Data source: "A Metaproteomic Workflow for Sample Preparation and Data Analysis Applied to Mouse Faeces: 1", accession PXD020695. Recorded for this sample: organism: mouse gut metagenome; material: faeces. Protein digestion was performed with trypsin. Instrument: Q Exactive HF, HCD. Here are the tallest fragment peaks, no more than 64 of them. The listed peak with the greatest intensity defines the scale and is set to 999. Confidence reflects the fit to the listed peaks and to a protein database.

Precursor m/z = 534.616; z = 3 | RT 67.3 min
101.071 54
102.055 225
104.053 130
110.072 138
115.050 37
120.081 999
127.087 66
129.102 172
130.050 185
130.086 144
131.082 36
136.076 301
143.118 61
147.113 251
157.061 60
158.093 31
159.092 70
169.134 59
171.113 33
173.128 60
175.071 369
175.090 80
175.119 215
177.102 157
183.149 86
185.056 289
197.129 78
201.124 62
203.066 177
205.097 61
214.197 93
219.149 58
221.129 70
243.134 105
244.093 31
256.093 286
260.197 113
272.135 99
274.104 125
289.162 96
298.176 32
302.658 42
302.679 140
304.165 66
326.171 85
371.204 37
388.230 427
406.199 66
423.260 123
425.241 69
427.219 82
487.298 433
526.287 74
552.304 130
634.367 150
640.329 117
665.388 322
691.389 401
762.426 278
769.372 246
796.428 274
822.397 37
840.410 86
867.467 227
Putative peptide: TPVQ(deam)VNEAAGFVVNR
Confidence: 0.98
Chemical formula: C70H112N20O23
Theoretical neutral mass: 1600.8209 Da
Bond coverage: 12 of 14
Neutral mass: 1600.826 Da
Fragment ions:
| m/z | ion |
|---|---|
| 120.081 | immonium F |
| 487.298 | y4 |
| 388.230 | y3 |
| 691.389 | y6 |
| 762.426 | y7 |
| 769.372 | b7 |
| 102.055 | immonium E |
| 175.119 | y1 |
| 634.367 | y5 |
| 640.329 | b6 |
| 272.135 | y2-NH3 |
| 289.162 | y2 |
| 840.410 | b8 |
| 326.171 | internal PVQ(deam) |
| 427.219 | b4 |
| 526.287 | b5 |
| 425.241 | internal PVQ(deam)V |
| 304.165 | internal GFV |
| 822.397 | b8-H2O |
| 371.204 | y3-NH3 |
| 171.113 | a2 |
| 298.176 | b3 |
| 158.093 | y1-NH3 |